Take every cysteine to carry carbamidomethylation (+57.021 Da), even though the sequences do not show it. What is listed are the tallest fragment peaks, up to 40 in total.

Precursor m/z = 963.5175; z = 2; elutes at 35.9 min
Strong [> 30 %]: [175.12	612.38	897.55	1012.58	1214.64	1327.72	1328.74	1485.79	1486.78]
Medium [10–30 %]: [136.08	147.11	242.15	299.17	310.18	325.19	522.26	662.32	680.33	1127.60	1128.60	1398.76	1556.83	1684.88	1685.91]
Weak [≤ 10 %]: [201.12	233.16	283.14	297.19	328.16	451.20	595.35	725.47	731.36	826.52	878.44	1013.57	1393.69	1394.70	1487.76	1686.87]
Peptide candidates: {"IQGAASALSDDATLPGGILR": 0.99}
Modified residues: none | Elemental formula: C82H140N24O29 | Calculated mass: 1925.0218 Da | Share of listed intensity explained: 70% | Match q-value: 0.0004 | Neutral mass: 1925.020 Da | Order not fixed by the main ion series: I1-Q2, P15-L19
Ions assigned: {"175.12": "y1", "612.38": "y6", "725.47": "y7", "826.52": "y8", "897.55": "y9", "1012.58": "y10", "1127.60": "y11", "1214.64": "y12", "1327.72": "y13", "1398.76": "y14", "1485.79": "y15", "1556.83": "y16", "1684.88": "y18", "242.15": "b2", "299.17": "b3", "595.35": "y6-NH3", "1393.69": "b15-H2O", "1394.70": "b15-NH3", "201.12": "internal LS", "325.19": "internal LPGG", "328.16": "internal QGAA", "1128.60": "y11 isotope"}

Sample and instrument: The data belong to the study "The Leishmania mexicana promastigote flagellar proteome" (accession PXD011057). The sample under study is from Leishmania mexicana MHOM/GT/2001/U1103. Experimental condition: run type: fraction series; time: promastigote stage; material: deflagellated cell bodies; extract: detergent-soluble (1% octylglucoside supernatant); fraction: gel slice 3. Cleaved with trypsin. Instrument | Q Exactive.